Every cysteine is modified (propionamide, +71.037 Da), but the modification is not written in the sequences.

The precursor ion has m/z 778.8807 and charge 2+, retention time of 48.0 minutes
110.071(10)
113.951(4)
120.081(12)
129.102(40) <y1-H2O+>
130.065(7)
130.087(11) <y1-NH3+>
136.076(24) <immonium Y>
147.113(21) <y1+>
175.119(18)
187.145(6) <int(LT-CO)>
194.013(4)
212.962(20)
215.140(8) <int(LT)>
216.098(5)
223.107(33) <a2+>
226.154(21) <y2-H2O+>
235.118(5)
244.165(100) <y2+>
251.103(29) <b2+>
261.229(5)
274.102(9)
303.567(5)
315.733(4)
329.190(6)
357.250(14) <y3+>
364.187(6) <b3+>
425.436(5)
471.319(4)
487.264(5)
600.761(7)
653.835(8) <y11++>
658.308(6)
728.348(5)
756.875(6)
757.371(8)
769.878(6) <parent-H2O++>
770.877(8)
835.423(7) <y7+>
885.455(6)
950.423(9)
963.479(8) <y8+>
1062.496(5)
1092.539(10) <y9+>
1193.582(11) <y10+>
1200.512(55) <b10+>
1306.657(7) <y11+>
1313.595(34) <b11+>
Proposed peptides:
* SYLTEQVNQDLPK and a sodium ion in place of a proton (+21.982 Da), position not fixed by the fragments: high, 90%
Neutral mass: 1555.747 Da

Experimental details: Sample from Bos taurus. Sample details: strain: German Holstein; material: kidney cortex and medulla; medium: total mixed ration, 15% crude protein. The proteins had been digested by trypsin. Spectra were acquired on Q Exactive HF.